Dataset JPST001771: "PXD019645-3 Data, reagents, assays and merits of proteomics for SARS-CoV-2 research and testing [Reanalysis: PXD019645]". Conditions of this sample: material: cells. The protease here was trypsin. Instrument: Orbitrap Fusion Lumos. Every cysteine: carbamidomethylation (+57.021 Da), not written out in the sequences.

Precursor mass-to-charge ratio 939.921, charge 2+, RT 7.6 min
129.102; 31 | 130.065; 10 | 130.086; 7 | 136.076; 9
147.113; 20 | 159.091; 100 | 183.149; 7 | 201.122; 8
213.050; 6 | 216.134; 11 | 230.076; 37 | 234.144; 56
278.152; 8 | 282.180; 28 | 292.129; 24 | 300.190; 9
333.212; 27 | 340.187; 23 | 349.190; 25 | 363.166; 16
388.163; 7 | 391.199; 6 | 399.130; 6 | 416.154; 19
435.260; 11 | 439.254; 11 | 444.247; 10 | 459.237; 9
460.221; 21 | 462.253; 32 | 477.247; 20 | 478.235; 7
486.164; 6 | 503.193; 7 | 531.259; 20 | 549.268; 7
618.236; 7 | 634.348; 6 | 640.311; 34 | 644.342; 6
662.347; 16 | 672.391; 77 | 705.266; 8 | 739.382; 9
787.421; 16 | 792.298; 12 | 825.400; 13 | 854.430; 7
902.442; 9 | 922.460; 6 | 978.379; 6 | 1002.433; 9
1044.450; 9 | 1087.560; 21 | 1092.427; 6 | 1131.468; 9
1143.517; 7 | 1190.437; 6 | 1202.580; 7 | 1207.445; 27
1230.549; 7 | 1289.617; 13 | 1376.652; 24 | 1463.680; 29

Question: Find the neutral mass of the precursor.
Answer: The neutral mass is 1877.827 Da, from (m/z − 1.00728) × 2.

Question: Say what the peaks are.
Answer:
ion	m/z
y1-H2O	129.10
y1-NH3	130.09
y1	147.11
imm W	159.09
b2-NH3	213.05
y2-H2O	216.13
b2	230.08
y2	234.14
y3	333.21
int(PIE)	340.19
a3	388.16
b3-NH3	399.13
b3	416.15
int(PIEV)	439.25
y4-H2O	444.25
y4	462.25
b4-NH3	486.16
b4	503.19
y6	672.39
y7	787.42
y8	902.44
y10	1087.56
b10	1092.43
y11	1202.58
b11	1207.45
y12	1289.62
y13	1376.65
y14	1463.68

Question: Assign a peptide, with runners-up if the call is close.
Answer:
1. DNWSSSDGKDDPIEVSK	99%

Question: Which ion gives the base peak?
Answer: m/z 159.091 is imm W: the immonium ion of tryptophan.